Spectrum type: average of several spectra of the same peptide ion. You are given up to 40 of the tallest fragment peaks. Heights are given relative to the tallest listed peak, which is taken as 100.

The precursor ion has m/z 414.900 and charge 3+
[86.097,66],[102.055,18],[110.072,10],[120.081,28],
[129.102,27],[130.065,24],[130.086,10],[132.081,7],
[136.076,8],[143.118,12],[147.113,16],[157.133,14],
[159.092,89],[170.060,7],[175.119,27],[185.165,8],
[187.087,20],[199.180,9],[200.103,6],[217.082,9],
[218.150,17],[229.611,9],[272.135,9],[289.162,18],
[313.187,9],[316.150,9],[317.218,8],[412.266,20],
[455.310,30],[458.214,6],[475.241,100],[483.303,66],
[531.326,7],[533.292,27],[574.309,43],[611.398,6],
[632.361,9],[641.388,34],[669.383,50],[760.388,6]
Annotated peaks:
120.081	b2-17^2
159.092	imm W
175.119	y1
229.611	y3-17^2
272.135	y2-17
289.162	y2
412.266	b4
455.310	a5
458.214	y3-17
475.241	y3
483.303	b5
574.309	y4
641.388	a6
669.383	b6
760.388	y5
Putative IDs: {"RVVGAWVWNR": "99%"}
Mods: none
Calculated mass: 1241.6782 Da
Matched intensity: 60%
Residues whose order the peaks leave open: R1-G4

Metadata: Species: Escherichia coli. These are HCD spectra.